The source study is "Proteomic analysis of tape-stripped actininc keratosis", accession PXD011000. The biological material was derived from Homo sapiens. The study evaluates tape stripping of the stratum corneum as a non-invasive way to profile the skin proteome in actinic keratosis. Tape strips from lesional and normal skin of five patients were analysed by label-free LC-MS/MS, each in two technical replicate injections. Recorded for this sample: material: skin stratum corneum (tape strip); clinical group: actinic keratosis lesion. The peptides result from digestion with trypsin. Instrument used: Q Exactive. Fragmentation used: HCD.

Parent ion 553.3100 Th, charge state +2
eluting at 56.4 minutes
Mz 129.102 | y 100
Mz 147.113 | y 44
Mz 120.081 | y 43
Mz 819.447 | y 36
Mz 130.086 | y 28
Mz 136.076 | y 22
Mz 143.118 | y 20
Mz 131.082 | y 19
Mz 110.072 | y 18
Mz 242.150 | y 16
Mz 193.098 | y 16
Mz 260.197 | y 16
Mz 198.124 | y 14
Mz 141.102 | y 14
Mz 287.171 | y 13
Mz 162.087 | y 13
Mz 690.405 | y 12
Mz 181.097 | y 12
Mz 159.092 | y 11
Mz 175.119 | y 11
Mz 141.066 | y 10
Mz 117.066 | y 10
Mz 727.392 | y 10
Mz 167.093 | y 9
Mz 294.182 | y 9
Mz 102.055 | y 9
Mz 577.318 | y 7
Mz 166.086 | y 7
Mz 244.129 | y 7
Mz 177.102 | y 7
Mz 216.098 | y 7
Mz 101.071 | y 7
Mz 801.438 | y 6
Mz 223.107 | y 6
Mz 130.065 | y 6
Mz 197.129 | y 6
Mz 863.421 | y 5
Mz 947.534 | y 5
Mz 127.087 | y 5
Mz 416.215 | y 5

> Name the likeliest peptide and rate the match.
(cam)-TKELTSELK
Confidence: fairly confident, 85%

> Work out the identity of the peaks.
- 147.113: y1 +K
- 260.197: y2 +L
- 577.318: y5 +TSE
- 690.405: y6 +L
- 819.447: y7 +E
- 947.534: y8 +K
- 287.171: b2 +(cam)-TK
- 416.215: b3 +E
- 129.102: y1-H2O
- 130.086: y1-NH3
- 801.438: y7-H2O
- 131.082: a1
- 102.055: E immonium